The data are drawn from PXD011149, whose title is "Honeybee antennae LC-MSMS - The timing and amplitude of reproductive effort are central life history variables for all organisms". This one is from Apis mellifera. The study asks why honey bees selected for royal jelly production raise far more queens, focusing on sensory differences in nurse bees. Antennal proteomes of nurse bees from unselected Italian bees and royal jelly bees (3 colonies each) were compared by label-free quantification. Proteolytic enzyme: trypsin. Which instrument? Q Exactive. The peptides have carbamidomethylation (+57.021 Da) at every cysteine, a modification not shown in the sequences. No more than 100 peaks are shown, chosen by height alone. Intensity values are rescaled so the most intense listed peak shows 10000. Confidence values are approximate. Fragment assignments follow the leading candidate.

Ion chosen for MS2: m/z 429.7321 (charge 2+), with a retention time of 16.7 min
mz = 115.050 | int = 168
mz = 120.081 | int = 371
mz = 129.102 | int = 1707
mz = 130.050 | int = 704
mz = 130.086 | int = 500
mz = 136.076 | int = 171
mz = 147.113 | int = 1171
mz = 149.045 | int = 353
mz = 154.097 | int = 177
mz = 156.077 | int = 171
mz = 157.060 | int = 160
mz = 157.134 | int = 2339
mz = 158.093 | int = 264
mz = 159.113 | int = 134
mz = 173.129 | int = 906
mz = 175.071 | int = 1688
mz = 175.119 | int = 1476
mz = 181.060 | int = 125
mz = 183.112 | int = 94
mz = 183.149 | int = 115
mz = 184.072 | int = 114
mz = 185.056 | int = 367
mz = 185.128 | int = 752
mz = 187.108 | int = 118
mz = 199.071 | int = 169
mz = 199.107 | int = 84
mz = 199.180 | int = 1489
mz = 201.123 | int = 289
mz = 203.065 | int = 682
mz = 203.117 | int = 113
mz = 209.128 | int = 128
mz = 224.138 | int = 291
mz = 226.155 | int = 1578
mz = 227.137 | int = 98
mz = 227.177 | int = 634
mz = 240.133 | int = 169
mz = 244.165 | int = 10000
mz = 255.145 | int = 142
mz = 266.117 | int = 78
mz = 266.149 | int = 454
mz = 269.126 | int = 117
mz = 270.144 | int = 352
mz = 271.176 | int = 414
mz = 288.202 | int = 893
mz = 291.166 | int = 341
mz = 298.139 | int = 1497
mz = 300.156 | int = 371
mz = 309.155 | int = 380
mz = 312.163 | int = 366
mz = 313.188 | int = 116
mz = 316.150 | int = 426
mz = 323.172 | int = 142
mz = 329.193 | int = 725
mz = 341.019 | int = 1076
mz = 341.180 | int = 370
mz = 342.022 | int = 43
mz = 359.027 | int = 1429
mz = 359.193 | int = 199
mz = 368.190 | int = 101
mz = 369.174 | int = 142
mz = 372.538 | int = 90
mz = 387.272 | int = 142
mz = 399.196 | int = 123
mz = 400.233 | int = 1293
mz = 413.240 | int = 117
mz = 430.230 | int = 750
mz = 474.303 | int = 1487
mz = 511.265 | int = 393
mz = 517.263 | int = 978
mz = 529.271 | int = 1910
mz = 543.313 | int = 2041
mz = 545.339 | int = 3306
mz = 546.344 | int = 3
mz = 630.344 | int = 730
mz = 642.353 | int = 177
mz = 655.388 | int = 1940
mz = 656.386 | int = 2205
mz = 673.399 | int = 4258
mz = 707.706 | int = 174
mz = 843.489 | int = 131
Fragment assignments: 147.113 y1 +K, 244.165 y2 +P, 359.193 y3 +D, 543.313 y5 +LA, 203.065 b2 +DS, 316.150 b3 +L, 129.102 y1-H2O, 130.086 y1-NH3, 226.155 y2-H2O, 227.137 y2-NH3, 341.180 y3-H2O, 185.056 b2-H2O, 298.139 b3-H2O, 175.071 a2, 300.156 internal LAD, 413.240 internal LLAD
Interpretation: DSLLADPK (prob. 99%)
Error: +0.2 ppm | Share of listed intensity explained: 37% | Backbone bonds with an ion: 5 of 7 | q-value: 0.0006 | Species: Apis mellifera | Measured neutral mass: 857.450 Da